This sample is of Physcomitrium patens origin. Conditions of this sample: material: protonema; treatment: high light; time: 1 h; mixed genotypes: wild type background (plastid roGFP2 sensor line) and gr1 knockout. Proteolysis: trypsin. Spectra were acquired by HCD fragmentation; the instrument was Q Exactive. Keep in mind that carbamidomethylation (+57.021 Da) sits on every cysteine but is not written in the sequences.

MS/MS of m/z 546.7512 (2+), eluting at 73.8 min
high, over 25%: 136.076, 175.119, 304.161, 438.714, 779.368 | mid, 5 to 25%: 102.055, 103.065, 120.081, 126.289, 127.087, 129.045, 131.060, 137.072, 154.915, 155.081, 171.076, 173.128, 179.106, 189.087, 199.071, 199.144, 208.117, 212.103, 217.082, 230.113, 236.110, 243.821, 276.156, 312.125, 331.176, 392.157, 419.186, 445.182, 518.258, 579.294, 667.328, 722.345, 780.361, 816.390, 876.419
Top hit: ESPGGFVDER
P(correct): 0.99
Also possible: -
Precursor mass error: -0.5 ppm
Intensity explained: 58%
Backbone bonds with an ion: 7 of 9
Protein match: Cyclohexanone monooxygenase (LOC112295402, A0A2K1J202)
Stretches of unproven order: E1-S2, G5-F6
Assigned peaks:
438.71,y8++
304.16,y2
779.37,y7
175.12,y1
722.35,y6
155.08,int. PG
120.08,immonium F
518.26,y4
876.42,y8
217.08,b2
419.19,y3
199.07,b2-H2O
212.10,int. PGG
127.09,int. PG-CO
189.09,a2
102.06,a1